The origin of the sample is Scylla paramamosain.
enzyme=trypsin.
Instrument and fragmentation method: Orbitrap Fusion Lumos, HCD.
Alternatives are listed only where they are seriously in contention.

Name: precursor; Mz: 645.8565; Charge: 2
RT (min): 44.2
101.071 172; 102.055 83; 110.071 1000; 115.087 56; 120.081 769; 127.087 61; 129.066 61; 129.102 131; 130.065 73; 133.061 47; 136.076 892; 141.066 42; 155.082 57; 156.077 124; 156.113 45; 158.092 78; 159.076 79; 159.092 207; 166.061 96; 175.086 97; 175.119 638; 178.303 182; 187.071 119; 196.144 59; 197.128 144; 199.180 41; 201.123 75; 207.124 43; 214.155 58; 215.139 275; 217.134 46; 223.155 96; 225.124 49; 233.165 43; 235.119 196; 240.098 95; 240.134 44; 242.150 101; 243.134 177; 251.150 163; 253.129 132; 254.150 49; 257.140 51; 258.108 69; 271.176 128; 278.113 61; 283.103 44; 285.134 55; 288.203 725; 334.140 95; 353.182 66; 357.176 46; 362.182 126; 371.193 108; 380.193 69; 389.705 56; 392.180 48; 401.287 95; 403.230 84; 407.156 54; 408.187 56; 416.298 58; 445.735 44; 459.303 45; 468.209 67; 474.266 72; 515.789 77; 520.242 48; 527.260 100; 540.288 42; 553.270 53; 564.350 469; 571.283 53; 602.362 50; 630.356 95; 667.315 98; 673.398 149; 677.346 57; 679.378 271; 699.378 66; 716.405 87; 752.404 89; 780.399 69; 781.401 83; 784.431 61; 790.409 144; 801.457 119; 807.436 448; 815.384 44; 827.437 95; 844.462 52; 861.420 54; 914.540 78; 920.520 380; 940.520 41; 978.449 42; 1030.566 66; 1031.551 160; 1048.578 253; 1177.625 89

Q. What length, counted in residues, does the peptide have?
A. It has 10 residues.

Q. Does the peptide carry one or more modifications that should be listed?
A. None.

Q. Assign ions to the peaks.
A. 175.12 [y(1)], 288.20 [y(2)], 401.29 [y(3)], 564.35 [y(4)], 679.38 [y(5)], 807.44 [y(6)], 920.52 [y(7)], 1048.58 [y(8)], 1177.63 [y(9)], 243.13 [b(2)], 371.19 [b(3)], 158.09 [y(1)-NH3], 271.18 [y(2)-NH3], 790.41 [y(6)-NH3], 1030.57 [y(8)-H2O], 1031.55 [y(8)-NH3], 515.79 [y(8)-H2O++], 225.12 [b(2)-H2O], 353.18 [b(3)-H2O], 215.14 [a(2)], 214.16 [int(QL-CO)], 240.10 [int(EQ-H2O)], 242.15 [int(QL)], 258.11 [int(EQ)], 357.18 [int(LQD)], 392.18 [int(DYL)], 407.16 [int(QDY)], 520.24 [int(LQDY)], 101.07 [imm(Q)], 102.06 [imm(E)], 136.08 [imm(Y)]

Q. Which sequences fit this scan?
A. LEQLQDYLIR (99%)

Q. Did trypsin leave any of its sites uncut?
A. Zero.